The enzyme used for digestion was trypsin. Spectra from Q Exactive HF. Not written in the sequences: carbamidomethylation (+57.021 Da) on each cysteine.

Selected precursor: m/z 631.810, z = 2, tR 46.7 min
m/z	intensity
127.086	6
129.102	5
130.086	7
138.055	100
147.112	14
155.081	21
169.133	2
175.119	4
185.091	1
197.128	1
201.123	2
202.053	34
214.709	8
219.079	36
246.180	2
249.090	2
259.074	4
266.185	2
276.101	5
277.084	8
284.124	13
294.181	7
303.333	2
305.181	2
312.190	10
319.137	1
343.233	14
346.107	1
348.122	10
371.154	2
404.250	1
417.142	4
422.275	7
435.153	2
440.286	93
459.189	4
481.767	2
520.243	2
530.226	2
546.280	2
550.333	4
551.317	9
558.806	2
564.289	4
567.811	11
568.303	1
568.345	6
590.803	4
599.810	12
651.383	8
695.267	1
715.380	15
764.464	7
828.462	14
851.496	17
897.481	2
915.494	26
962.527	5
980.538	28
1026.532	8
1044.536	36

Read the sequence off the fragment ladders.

Precursor m/z = 631.810, charge = 2+, neutral mass = 1261.605 Da.

From the C-terminus, the y series, with water plus one proton (19.018) as its origin:
y1 147.112: +128.094 = K
y2 246.180: +99.068 = V
y3 343.233: +97.053 = P
y4 440.286: +97.053 = P
y5 568.345: +128.059 = Q
y6 715.380: +147.035 = M(+15.99)
y7 828.462: +113.082 = L/I
y8 915.494: +87.032 = S
y9 1044.536: +129.042 = E
Mass difference, last y ion to MH+: 218.08 = maybe A + M(+15.99), or M + S; order not shown

We read the b series from the N-terminus, starting from a proton (1.007):
b2 219.079: +218.072 = maybe A + M(+15.99), or M + S; order not shown
b3 348.122: +129.043 = E
b4 435.153: +87.031 = S
b6 695.267: +260.114 = maybe L/I + M(+15.99), or P + Y; order not shown

Sequence with mass gaps: {218.072}ESLM(ox)QPPVK. Each L may be isoleucine.

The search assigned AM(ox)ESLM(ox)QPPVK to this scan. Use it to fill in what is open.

218.072 = AM(ox) (calculated 218.073)
Whole peptide: calculated 1261.605 Da, measured 1261.605.

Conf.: very high, 99%
Explained peaks: 440.286 (y4); 1044.536 (y9); 219.079 (b2); 980.538 (y9-CH4SO); 915.494 (y8); 155.081 (b2-CH4SO); 851.496 (y8-CH4SO); 715.380 (y6); 147.112 (y1); 343.233 (y3); 828.462 (y7); 284.124 (b3-CH4SO); 599.810 (p-CH4SO^2); 348.122 (b3); 551.317 (y5-NH3); 277.084 (M(ox)E internal); 651.383 (y6-CH4SO); 1026.532 (y9-H2O); 130.086 (y1-NH3); 294.181 (PPV internal); 764.464 (y7-CH4SO); 422.275 (y4-H2O); 568.345 (y5); 276.101 (M(ox)Q internal); 129.102 (y1-H2O); 259.074 (M(ox)E-H2O internal); 417.142 (b4-H2O); 201.123 (SL internal); 371.154 (b4-CH4SO); 246.180 (y2); 249.090 (M(ox)E-CO internal); 435.153 (b4); 897.481 (y8-H2O); 169.133 (PV-CO internal); 530.226 (b5-H2O); 197.128 (PV internal); 695.267 (b6)